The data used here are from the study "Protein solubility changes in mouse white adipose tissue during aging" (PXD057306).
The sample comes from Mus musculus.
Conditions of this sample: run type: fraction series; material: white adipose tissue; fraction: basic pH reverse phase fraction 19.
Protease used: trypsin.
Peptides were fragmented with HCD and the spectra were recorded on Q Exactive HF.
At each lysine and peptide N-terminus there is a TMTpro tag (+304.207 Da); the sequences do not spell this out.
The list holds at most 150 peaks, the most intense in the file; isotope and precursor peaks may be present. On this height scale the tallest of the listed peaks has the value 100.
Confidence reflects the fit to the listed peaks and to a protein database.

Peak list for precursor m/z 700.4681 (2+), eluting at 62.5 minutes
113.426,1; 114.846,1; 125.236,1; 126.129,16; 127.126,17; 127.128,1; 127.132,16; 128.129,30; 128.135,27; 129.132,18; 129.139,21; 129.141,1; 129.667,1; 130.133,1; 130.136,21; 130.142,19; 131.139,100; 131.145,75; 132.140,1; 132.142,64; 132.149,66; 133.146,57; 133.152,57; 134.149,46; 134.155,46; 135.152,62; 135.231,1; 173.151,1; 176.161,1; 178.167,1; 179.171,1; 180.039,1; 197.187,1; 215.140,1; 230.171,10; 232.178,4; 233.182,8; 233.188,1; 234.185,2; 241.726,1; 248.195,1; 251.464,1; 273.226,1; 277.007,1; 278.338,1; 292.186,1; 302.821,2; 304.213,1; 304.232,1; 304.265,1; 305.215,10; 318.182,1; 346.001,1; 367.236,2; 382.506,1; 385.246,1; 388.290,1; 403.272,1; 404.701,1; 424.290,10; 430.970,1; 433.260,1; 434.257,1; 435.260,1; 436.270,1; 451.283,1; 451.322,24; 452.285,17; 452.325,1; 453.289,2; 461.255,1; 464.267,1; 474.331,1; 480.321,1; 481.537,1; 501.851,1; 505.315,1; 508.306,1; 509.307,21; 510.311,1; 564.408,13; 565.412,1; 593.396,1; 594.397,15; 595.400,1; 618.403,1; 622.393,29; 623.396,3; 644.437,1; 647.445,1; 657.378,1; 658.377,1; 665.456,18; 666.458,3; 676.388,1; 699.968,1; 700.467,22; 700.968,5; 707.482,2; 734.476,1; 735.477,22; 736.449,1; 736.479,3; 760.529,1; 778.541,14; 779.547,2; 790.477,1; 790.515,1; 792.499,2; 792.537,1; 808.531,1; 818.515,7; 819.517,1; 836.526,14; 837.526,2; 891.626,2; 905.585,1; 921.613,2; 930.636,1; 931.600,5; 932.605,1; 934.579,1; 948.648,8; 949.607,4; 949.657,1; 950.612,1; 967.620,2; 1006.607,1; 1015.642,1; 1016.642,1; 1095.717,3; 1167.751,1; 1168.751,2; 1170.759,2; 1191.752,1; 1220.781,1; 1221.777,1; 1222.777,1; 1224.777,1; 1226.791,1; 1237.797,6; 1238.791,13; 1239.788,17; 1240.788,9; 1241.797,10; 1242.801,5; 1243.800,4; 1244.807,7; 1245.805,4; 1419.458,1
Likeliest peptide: FGILTLK, probability 99%
Modifications: only the fixed ones
Molecular formula: C55[13C]14H116N10[15N]4O15
Calculated mass: 1398.9096 Da
Intensity explained: 87%
Bond coverage: 6 of 6
Organism: Mus musculus
Residues whose order the peaks leave open: none
Marked peaks: 126.129 reporter ion; 127.126 reporter ion; 127.128 reporter ion; 127.132 reporter ion; 128.129 reporter ion; 128.135 reporter ion; 129.132 reporter ion; 129.139 reporter ion; 129.141 reporter ion; 130.133 reporter ion; 130.136 reporter ion; 130.142 reporter ion; 131.139 reporter ion; 131.145 reporter ion; 132.140 reporter ion; 132.142 reporter ion; 132.149 reporter ion; 133.146 reporter ion; 133.152 reporter ion; 134.149 reporter ion; 134.155 reporter ion; 135.152 reporter ion; 215.140 int LT; 305.215 tag ion; 385.246 int GILT; 424.290 a1; 451.322 y1; 452.285 b1; 452.325 y1 iso1; 453.289 b1 iso1; 509.307 b2; 510.311 b2 iso1; 564.408 y2; 565.412 y2 iso1; 594.397 a3; 595.400 a3 iso1; 622.393 b3; 623.396 b3 iso1; 647.445 y3-H2O; 665.456 y3; 666.458 y3 iso1; 700.467 p++; 700.968 p++ iso1; 707.482 a4; 735.477 b4; 736.479 b4 iso1; 760.529 y4-H2O; 778.541 y4; 779.547 y4 iso1; 808.531 a5; 818.515 b5-H2O; 819.517 b5-H2O iso1; 836.526 b5; 837.526 b5 iso1; 891.626 y5; 921.613 a6; 930.636 y6-H2O; 931.600 b6-H2O; 932.605 b6-H2O iso1; 948.648 y6; 949.607 b6; 949.657 y6 iso1; 950.612 b6 iso1